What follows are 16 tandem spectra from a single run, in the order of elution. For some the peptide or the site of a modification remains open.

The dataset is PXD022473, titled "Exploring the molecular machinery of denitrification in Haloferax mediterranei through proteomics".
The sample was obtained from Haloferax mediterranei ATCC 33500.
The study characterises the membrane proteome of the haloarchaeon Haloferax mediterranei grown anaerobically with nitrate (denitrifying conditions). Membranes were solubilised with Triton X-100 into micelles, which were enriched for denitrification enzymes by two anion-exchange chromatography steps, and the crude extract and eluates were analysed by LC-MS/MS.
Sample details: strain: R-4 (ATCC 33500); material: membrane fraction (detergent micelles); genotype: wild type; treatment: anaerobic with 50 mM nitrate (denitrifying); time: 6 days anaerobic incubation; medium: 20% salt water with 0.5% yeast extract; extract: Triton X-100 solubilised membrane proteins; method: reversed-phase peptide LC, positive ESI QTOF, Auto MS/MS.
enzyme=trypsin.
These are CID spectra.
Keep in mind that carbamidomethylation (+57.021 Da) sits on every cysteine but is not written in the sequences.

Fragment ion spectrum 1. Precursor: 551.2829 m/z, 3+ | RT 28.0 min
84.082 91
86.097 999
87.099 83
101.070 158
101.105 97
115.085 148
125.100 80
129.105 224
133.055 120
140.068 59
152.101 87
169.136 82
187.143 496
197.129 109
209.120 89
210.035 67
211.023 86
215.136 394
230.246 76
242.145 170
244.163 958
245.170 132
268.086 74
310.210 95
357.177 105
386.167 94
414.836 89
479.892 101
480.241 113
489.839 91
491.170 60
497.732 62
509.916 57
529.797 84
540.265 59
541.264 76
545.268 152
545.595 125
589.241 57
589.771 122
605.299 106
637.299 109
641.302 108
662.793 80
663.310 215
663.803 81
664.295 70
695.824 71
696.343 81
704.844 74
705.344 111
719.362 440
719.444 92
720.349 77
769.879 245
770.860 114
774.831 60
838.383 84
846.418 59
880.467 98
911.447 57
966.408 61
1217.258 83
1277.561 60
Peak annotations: y2 +PK 244.163, y8 880.467, y10++ +SN 541.264, y11++ +Q 605.299, y13++ +IN(deam) 719.362, y14++ +T 769.879, b2 +LT 215.136, b13++ 704.844, b2-H2O 197.129, b3-H2O 310.210, b6-NH3 641.302, b13-NH3++ 696.343, a2 187.143, int. IN(deam)Q 357.177, int. PGPNRD 637.299, immonium K-NH3 84.082, immonium L/I 86.097, immonium Q 101.070, immonium L/I isotope 87.099, b13++ isotope 705.344
Peptide: LTIN(deam)QSNPGPNRDPK (fair, 65%)

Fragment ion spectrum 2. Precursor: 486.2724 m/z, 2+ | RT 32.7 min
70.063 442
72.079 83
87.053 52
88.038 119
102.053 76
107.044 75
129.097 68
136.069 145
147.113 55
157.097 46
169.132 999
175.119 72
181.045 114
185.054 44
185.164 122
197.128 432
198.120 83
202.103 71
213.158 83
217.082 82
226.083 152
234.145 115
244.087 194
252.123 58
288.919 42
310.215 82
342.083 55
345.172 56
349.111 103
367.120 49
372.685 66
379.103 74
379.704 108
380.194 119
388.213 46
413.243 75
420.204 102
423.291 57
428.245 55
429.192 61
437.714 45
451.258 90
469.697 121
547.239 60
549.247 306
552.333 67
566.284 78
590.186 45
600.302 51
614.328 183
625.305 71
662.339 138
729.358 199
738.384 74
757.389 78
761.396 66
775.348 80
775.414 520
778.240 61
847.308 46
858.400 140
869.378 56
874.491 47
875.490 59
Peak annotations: y1 +K 147.113, y2 +S 234.145, y4 +GE 420.204, y5 +E 549.247, y6 +L 662.339, y7 +I 775.414, y7++ 388.213, y8 +V 874.491, b2 +PV 197.128, b3 +I 310.215, b4 +L 423.291, b5 +E 552.333, y3-H2O 345.172, y7-NH3++ 379.704, a2 169.132, int. VI-CO 185.164, int. VI 213.158, int. ES 217.082, immonium P 70.063, immonium V 72.079, immonium E 102.053
Peptide: PVILEGESK (firm, 99%)
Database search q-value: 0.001

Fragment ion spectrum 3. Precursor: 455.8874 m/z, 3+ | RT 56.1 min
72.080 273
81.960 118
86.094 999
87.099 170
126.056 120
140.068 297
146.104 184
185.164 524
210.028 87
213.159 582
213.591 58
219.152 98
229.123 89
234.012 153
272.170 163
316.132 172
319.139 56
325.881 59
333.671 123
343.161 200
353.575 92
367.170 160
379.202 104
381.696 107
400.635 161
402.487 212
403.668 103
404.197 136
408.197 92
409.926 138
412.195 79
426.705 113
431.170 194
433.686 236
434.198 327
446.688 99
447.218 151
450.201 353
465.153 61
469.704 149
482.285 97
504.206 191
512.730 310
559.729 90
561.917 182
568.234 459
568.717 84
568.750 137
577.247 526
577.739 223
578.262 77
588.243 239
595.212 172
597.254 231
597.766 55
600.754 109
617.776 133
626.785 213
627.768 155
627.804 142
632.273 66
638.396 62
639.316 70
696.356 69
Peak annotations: none made
Peptide: none found

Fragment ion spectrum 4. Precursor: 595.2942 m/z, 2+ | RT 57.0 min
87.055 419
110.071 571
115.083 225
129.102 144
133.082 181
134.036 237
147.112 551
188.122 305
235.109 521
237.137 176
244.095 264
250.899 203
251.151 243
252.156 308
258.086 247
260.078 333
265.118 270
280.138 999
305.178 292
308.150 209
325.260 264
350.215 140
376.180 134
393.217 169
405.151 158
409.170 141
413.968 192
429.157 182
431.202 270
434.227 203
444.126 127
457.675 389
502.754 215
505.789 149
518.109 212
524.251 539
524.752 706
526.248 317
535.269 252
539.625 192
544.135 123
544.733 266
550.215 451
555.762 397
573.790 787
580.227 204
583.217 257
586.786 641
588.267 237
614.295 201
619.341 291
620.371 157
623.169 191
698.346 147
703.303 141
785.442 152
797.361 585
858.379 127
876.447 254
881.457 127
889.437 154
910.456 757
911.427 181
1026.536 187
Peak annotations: y1 +K 147.112, y3 +TG 305.178, y4 +E 434.227, y5 +T 535.269, y7 +FD 797.361, y8 +L 910.456, y9++ +H 524.251, b2 +(carb)-VH 280.138, b3 +L 393.217, y1-H2O 129.102, parent-NH3++ 586.786, immonium H 110.071, y9++ isotope 524.752
Peptide: (carb)-VHLFDTETGK (good, 85%)
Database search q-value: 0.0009

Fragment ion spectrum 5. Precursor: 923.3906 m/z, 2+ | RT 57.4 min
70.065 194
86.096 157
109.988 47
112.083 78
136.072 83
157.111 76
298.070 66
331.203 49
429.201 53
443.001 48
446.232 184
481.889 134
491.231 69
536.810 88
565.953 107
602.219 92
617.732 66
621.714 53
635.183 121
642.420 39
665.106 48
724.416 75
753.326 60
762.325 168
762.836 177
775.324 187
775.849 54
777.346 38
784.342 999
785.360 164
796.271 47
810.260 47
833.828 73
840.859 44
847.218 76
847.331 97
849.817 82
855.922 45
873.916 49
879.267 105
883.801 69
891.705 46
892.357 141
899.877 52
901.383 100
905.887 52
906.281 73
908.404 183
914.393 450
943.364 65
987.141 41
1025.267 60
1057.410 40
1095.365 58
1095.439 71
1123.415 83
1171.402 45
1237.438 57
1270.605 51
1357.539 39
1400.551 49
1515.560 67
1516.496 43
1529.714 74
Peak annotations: none made
Peptide: no peptide assigned

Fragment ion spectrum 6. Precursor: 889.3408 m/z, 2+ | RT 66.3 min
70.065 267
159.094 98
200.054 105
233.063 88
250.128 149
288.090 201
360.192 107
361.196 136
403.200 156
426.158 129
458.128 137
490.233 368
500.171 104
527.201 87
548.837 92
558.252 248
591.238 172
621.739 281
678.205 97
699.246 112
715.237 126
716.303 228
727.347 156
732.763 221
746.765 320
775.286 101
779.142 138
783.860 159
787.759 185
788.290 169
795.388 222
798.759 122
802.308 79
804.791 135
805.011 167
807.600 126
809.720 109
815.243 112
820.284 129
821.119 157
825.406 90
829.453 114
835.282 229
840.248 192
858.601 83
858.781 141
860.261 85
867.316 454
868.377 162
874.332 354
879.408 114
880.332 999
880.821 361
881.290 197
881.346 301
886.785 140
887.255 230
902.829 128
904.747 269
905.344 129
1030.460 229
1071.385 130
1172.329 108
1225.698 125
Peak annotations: none made
Peptide: unidentified

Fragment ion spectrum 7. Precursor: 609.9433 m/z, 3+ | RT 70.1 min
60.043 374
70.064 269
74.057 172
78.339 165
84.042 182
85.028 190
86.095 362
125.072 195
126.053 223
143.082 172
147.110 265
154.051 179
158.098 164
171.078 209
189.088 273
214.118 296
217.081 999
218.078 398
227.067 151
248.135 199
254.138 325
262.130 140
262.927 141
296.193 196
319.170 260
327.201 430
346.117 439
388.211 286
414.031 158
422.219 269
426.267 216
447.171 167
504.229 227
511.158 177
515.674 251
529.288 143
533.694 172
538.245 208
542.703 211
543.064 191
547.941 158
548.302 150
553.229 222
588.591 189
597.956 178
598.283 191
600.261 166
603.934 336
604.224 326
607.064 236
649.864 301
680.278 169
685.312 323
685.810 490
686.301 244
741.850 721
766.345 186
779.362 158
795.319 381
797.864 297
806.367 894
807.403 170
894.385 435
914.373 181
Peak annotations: none made
Peptide: not identified

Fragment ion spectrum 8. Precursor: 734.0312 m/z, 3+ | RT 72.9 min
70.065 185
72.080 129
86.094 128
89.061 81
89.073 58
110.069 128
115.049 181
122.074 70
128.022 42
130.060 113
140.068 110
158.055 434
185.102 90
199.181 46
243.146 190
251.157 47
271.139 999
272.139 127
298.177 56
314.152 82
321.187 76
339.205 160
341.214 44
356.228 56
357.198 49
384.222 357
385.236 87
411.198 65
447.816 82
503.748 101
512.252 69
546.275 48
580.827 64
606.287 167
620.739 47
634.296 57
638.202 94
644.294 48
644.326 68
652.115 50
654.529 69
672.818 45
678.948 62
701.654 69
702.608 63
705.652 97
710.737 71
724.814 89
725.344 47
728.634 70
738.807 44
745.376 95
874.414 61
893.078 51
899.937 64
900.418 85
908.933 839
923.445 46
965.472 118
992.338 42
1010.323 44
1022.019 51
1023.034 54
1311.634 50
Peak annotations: y7 745.376, y8 +E 874.414, y17++ 908.933, y17+++ 606.287, y18++ +I 965.472, y19++ +L 1022.019, b1 +(carb)-N 158.055, b2 +L 271.139, b3 +I 384.222, y17-H2O++ 899.937, y17-NH3++ 900.418, a1 130.060, a2 243.146, a3 356.228, immonium P 70.065, immonium V 72.080, immonium L/I 86.094, immonium H 110.069
Peptide: (carb)-NLIPTGLHGHGWEPDASVTR (tentative, 40%)

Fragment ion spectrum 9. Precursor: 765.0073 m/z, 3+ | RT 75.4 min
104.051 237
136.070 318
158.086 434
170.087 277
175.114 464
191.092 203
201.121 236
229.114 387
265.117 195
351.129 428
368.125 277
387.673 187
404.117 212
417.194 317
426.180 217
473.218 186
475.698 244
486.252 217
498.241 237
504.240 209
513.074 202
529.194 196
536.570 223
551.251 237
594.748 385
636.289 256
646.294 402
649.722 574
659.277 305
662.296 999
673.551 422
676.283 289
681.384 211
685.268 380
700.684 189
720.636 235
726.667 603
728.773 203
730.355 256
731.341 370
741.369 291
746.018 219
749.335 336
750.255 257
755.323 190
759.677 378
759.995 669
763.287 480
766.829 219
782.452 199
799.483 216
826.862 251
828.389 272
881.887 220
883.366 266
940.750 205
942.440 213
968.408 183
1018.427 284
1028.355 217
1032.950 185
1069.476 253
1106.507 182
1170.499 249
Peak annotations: y5 741.369, y6 +S 828.389, y7 +N 942.440, y12++ 730.355, y18++ 1032.950, y19+++ +I 726.667, b2 +DI 229.114, b10 1018.427, b12-H2O 1170.499, a2 201.121
Peptide: DIEGINPGPSIGYNSQQYFR plus a calcium ion in place of two protons (+37.947 Da), site not determined (tentative, 40%)

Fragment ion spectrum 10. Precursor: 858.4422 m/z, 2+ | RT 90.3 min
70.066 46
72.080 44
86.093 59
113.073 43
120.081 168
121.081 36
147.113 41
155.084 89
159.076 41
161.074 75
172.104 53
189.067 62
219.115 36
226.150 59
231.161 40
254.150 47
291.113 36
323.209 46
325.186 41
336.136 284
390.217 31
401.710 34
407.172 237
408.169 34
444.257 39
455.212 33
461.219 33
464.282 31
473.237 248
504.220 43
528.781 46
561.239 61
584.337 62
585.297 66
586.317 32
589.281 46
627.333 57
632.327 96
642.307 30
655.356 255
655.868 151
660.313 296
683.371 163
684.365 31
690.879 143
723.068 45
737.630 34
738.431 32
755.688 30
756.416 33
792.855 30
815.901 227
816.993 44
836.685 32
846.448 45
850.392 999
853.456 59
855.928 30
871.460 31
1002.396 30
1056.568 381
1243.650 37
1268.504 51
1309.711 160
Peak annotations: y1 +K 147.113, y5 473.237, y6 +L 586.317, y7 +P 683.371, y8 +Y 846.448, y10 +PL 1056.568, y10++ 528.781, y13 +PGV 1309.711, y13++ 655.356, y14++ +A 690.879, b2 +GM 189.067, b3 +F 336.136, b4 +A 407.172, b5 +P 504.220, b6 +G 561.239, b7 +V 660.313, b12 1243.650, b7-H2O 642.307, a2 161.074, int. PGV 254.150, int. APGV 325.186, int. PGVPL 464.282, immonium P 70.066, immonium V 72.080, immonium L/I 86.093, immonium F 120.081
Peptide: GMFAPGVPLYPLPGN(deam)GK (fair, 80%)

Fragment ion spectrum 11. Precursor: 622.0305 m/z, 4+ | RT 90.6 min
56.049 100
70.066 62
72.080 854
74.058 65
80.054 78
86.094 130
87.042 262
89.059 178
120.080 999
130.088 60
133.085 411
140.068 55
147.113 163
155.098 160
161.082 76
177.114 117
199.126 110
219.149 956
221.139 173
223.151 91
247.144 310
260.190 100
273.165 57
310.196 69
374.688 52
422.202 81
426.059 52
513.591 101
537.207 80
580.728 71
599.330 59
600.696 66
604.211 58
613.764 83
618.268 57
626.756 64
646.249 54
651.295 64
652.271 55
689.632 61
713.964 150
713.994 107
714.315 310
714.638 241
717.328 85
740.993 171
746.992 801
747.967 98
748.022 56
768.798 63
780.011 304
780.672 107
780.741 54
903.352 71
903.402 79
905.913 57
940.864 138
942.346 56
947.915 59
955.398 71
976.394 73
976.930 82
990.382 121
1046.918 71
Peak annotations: none made
Peptide: unknown

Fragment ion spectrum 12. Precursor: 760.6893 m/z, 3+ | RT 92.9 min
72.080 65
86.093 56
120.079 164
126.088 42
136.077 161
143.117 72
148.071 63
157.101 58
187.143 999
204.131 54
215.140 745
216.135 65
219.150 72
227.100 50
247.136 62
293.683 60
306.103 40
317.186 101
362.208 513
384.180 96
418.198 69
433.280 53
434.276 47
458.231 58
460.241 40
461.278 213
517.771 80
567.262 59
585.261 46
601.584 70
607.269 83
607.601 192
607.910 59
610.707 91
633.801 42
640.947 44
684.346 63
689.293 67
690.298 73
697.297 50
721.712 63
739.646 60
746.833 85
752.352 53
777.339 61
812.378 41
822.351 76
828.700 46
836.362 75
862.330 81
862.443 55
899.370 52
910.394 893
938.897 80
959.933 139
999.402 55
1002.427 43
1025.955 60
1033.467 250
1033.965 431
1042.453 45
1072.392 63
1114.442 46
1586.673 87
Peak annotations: none made
Peptide: unknown

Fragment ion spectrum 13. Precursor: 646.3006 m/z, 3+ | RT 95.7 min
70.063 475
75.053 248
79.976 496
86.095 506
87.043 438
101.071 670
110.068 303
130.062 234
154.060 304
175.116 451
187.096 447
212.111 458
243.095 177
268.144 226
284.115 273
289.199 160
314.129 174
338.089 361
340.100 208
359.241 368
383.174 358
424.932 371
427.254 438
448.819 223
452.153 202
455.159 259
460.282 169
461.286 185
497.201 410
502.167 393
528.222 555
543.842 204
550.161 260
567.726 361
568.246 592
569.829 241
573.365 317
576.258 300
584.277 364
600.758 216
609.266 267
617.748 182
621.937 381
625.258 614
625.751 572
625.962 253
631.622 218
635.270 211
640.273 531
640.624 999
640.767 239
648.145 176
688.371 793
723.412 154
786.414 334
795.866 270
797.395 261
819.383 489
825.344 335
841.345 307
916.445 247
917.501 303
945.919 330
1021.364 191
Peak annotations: y1 +R 175.116, y3 +AL 359.241, y4 +T 460.282, y5 +L 573.365, y14++ 819.383, b5 550.161, b9 1021.364, y7-NH3 786.414, b2-H2O 154.060, parent-NH3+++ 640.624, immonium P 70.063, immonium L/I 86.095, immonium Q 101.071
Peptide: GNQPDEQTLLDDLTALR with a calcium ion in place of two protons (+37.947 Da) (unlocalised) (tentative, 40%)

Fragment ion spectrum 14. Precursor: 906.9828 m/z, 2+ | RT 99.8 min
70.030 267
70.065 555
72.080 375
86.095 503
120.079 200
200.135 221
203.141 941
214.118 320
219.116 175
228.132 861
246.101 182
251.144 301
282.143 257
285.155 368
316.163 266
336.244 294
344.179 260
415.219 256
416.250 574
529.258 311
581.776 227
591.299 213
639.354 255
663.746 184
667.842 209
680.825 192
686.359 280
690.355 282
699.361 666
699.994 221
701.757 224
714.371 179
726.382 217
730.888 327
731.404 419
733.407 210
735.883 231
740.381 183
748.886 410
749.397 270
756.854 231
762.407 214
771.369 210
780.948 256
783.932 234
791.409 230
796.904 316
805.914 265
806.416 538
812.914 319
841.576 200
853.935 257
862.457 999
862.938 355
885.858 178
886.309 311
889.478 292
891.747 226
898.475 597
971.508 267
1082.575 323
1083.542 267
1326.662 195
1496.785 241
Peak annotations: y2 +LA 203.141, y4 +VN 416.250, y7 +PFA 731.404, b2 +LH 251.144, b6 639.354, b7 +S 726.382, b11 1082.575, b13 +PF 1326.662, b14++ +A 699.361, b15 +V 1496.785, b15++ 748.886, b16++ +N 805.914, b17++ +L 862.457, y7-NH3 714.371, b14-H2O++ 690.355, b16-H2O++ 796.904, b17-NH3++ 853.935, a3 336.244, parent-NH3++ 898.475, int. VN 214.118, int. NL 228.132, int. AVN 285.155, int. PFA 316.163, immonium P 70.065, immonium V 72.080, immonium L/I 86.095, immonium F 120.079
Peptide: LHIAGFSTGPTPFAVNLA (good, 85%)
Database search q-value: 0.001

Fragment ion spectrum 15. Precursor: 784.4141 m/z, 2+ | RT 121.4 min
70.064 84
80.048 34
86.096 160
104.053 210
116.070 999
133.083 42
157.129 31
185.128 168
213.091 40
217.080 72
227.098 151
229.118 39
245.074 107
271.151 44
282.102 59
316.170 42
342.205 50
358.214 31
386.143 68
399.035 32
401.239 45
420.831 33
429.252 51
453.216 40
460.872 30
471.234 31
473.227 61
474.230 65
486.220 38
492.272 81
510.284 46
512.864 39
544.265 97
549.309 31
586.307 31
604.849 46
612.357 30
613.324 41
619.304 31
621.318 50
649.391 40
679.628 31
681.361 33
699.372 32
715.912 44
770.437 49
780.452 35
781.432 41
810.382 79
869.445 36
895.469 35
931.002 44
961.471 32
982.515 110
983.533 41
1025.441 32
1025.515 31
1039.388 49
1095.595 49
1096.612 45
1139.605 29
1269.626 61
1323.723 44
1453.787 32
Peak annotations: y1 +P 116.070, y4 +LDE 473.227, y5 +L 586.307, y10 1139.605, b2 +AL 185.128, b3 +M 316.170, b4 +L 429.252, b8 869.445, b9 +L 982.515, b10 +L 1095.595, b12 +LD 1323.723, y2-H2O 227.098, int. DE-CO 217.080, int. LD 229.118, int. DE 245.074, int. DLL 342.205, int. LML 358.214, immonium P 70.064, immonium L/I 86.096, immonium M 104.053
Peptide: ALMLDPDLLLLDEP (firm, 99%)
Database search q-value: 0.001

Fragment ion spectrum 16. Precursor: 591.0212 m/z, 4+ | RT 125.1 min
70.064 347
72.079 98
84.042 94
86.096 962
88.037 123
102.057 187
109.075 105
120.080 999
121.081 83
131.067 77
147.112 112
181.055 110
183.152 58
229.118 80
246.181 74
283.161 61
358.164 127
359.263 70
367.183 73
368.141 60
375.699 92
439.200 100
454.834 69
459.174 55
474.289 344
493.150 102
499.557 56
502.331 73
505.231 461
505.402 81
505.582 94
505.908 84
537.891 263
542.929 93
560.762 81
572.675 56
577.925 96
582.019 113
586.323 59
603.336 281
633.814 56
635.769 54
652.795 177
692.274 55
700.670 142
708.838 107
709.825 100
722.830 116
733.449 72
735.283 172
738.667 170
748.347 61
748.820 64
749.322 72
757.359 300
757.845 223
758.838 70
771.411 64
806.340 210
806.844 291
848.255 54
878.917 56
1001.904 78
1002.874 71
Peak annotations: y1 +K 147.112, y2 +V 246.181, y3 +L 359.263, y4 +D 474.289, y5 +E 603.336, y6++ +F 375.699, y12++ 708.838, y13++ +P 757.359, b4 493.150, b6 +LE 735.283, y13-H2O++ 748.347, int. DL 229.118, int. DDDL 459.174, int. FEDL 505.231, immonium P 70.064, immonium V 72.079, immonium L/I 86.096, immonium F 120.080
Peptide: FDDDLELPLVVSDDFEDLVK, carrying a calcium ion in place of two protons (+37.947 Da) at an undetermined site (good, 90%)